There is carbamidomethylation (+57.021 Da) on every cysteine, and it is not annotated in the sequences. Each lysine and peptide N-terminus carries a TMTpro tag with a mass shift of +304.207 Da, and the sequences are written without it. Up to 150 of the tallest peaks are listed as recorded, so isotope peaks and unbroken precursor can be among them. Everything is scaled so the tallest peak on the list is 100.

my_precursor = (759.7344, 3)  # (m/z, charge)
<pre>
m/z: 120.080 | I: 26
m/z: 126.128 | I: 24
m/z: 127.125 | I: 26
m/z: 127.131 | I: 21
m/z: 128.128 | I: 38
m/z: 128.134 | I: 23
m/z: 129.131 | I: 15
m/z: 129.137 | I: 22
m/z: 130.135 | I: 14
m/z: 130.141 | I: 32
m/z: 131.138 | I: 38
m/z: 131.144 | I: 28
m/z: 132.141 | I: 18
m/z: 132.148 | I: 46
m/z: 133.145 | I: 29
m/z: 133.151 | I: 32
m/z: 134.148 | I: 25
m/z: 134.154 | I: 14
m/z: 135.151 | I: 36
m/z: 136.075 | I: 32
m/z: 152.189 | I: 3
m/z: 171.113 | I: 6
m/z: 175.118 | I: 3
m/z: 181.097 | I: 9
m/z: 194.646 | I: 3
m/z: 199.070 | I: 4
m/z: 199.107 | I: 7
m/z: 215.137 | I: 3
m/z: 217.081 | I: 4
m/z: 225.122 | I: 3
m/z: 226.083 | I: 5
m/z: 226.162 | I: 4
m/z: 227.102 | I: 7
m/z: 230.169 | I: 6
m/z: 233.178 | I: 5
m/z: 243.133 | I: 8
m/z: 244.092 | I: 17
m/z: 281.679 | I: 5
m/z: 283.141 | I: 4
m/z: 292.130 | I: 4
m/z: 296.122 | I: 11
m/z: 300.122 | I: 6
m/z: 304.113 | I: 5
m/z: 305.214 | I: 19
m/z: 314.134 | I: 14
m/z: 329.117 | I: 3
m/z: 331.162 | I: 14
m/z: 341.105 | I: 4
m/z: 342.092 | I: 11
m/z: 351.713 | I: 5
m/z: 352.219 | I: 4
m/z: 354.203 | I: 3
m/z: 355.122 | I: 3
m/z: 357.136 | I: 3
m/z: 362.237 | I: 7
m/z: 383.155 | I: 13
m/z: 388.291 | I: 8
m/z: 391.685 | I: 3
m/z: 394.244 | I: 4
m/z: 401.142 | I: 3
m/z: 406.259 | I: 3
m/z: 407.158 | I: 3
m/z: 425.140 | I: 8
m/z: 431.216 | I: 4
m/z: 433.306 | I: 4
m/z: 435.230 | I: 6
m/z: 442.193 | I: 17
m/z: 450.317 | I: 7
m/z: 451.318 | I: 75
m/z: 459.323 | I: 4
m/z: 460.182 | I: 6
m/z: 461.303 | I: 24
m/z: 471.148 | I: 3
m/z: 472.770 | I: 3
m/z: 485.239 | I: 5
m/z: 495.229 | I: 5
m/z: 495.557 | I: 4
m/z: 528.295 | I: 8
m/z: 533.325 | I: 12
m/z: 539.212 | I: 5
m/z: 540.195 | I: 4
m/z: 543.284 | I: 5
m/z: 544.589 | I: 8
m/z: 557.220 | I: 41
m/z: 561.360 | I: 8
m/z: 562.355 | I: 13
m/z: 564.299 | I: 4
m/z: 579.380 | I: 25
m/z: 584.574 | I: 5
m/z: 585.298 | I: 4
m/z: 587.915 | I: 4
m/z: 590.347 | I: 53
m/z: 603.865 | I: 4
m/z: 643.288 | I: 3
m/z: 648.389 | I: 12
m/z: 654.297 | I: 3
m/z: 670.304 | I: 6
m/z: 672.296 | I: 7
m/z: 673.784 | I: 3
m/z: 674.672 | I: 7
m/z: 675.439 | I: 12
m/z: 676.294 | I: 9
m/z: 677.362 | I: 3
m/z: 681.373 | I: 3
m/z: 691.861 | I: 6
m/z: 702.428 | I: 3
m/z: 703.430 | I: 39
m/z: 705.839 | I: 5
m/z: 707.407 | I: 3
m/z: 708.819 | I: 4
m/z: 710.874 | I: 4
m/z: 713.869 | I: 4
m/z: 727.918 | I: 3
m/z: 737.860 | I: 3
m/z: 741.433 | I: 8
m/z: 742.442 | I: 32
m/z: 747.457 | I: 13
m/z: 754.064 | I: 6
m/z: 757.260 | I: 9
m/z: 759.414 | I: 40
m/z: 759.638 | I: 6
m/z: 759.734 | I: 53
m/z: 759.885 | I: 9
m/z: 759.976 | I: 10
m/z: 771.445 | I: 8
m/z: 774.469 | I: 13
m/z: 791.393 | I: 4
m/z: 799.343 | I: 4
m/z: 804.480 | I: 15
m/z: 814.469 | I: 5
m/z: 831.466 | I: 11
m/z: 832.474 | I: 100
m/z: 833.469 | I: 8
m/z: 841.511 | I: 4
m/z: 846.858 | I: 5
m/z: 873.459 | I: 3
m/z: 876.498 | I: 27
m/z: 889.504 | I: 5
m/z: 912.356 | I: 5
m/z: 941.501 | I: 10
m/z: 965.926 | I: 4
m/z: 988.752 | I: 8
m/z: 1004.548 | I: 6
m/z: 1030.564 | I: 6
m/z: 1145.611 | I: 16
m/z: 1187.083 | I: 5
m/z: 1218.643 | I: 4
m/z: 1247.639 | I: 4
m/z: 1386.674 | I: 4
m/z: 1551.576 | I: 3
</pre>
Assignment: GVELEPTDQDFYQK
Conf.: 0.99
Other candidates: none
Elemental formula: C90[13C]14H159N19[15N]4O33
Calculated mass: 2276.1822 Da
Mass error: -0.4 ppm
Intensity explained: 68%
From protein: G protein-coupled receptor kinase 6 (GRK6, P43250)
Precursor neutral mass: 2276.181 Da
Peak annotations:
m/z 120.080: Imm-F
m/z 126.128: reporter
m/z 127.125: reporter
m/z 127.131: reporter
m/z 128.128: reporter
m/z 128.134: reporter
m/z 129.131: reporter
m/z 129.137: reporter
m/z 130.135: reporter
m/z 130.141: reporter
m/z 131.138: reporter
m/z 131.144: reporter
m/z 132.141: reporter
m/z 132.148: reporter
m/z 133.145: reporter
m/z 133.151: reporter
m/z 134.148: reporter
m/z 134.154: reporter
m/z 135.151: reporter
m/z 136.075: Imm-Y
m/z 171.113: internal PT-CO
m/z 181.097: internal PT-H2O
m/z 199.070: internal TD-H2O
m/z 199.107: internal PT
m/z 215.137: internal EL-CO
m/z 217.081: internal TD
m/z 225.122: internal EL-H2O
m/z 226.162: y1++
m/z 227.102: internal EP
m/z 243.133: internal EL
m/z 244.092: internal DQ
m/z 281.679: y2-NH3++
m/z 292.130: internal YQ
m/z 296.122: internal PTD-H2O
m/z 305.214: tag ion
m/z 314.134: internal PTD
m/z 362.237: b1
m/z 433.306: a2
m/z 442.193: internal PTDQ
m/z 451.318: y1
m/z 461.303: b2
m/z 557.220: internal PTDQD
m/z 562.355: a3
m/z 579.380: y2
m/z 590.347: b3
m/z 675.439: a4
m/z 703.430: b4
m/z 742.442: y3
m/z 754.064: precursor-NH3+++
m/z 759.734: precursor+++
m/z 804.480: a5
m/z 814.469: b5-H2O
m/z 832.474: b5
m/z 889.504: y4
m/z 1004.548: y5
m/z 1030.564: b7
m/z 1145.611: b8
m/z 1247.639: y7

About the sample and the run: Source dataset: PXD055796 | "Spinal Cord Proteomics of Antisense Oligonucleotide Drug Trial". The material is from Homo sapiens. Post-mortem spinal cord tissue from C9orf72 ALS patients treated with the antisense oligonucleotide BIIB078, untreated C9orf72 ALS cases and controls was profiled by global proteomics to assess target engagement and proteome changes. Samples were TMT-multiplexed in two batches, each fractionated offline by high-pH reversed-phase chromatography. Sample details: run type: fraction series; material: spinal cord tissue; extract: high-pH reversed-phase peptide fraction; fraction: 57. Proteins were cut into peptides with trypsin. Instrument: Orbitrap Astral; fragmentation: HCD.